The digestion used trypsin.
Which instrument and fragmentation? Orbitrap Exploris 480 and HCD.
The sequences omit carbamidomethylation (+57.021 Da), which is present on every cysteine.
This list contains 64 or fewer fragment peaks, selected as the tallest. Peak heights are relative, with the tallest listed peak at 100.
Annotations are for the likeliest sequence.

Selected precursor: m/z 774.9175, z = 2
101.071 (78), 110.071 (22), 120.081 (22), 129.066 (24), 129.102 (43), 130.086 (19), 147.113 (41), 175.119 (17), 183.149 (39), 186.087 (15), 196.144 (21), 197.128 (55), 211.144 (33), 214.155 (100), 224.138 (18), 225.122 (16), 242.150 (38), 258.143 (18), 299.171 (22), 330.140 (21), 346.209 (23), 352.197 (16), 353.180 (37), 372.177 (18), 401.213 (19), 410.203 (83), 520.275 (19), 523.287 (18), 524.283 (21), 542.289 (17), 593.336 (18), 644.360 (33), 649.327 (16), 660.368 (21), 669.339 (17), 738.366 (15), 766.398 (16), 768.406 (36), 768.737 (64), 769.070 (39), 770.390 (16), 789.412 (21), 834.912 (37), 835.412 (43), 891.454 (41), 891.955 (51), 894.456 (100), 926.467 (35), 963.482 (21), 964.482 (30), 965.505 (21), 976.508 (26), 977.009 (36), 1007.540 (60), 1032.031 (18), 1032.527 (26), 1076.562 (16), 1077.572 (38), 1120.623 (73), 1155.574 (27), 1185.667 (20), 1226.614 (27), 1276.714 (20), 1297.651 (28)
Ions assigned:
| m/z | ion |
|---|---|
| 147.113 | y1 +K |
| 738.366 | y6 |
| 894.456 | y8 +GV |
| 1007.540 | y9 +L |
| 1120.623 | y10 +L |
| 1276.714 | y12 +GV |
| 330.140 | b4 |
| 542.289 | b6 +VL |
| 129.102 | y1-H2O |
| 130.086 | y1-NH3 |
| 524.283 | b6-H2O |
| 766.398 | prec-NH3^2 |
| 101.071 | Imm-Q |
| 120.081 | Imm-F |
Proposed sequence: GSQGVLLGVDSEFIK (very high)
Calculated monoisotopic mass: 1547.8195 Da
Mass error: +0.6 ppm
Cleavages seen: 7 of 14
Likely interfering peptide: QIQGLIEELAATQHEAGSVAQK (3+), giving b2 242.150, y3 346.209, y7 660.368, y8 789.412, y9 926.467, y11 1155.574, y12 1226.614, y13 1297.651